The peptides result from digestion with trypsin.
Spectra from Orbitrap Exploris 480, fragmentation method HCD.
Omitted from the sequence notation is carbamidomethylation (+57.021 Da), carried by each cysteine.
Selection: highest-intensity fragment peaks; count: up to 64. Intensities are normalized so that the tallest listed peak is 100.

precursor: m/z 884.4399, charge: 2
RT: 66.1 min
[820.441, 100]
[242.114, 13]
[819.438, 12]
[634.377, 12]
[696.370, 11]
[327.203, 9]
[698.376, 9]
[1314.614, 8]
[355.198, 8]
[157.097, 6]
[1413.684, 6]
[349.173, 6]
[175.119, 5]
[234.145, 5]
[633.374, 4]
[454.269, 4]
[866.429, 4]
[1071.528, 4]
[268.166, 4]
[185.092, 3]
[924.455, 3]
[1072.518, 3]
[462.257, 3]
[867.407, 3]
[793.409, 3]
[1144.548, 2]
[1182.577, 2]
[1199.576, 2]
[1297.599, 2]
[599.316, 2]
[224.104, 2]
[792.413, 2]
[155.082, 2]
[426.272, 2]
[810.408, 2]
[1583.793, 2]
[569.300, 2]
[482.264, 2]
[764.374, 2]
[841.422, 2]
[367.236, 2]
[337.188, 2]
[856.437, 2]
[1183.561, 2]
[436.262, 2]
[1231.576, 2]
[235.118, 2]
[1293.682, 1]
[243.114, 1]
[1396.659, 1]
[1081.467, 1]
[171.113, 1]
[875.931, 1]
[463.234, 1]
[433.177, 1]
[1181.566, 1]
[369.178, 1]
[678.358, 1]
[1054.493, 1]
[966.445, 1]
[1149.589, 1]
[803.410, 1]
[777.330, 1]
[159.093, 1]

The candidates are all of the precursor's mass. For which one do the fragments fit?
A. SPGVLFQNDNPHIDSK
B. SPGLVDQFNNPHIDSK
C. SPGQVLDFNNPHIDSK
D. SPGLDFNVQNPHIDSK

B fits best. Matched b and y ion counts: 12 for A, 18 for B, 12 for C and 12 for D.

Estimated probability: 0.99
Labelled peaks:
- 234.15: y2
- 349.17: y3
- 462.26: y4
- 599.32: y5
- 696.37: y6
- 810.41: y7
- 924.46: y8
- 1071.53: y9
- 1199.58: y10
- 1314.61: y11
- 1413.68: y12
- 1583.79: y14
- 185.09: b2
- 242.11: b3
- 355.20: b4
- 454.27: b5
- 569.30: b6
- 1072.52: b10
- 678.36: y6-H2O
- 1181.57: y10-H2O
- 1297.60: y11-NH3
- 1396.66: y12-NH3
- 224.10: b3-H2O
- 337.19: b4-H2O
- 436.26: b5-H2O
- 1054.49: b10-H2O
- 157.10: a2
- 327.20: a4
- 426.27: a5
- 875.93: p-NH3++
- 268.17: internal PGL
- 367.24: internal PGLV
- 463.23: internal PHID
- 482.26: internal PGLVD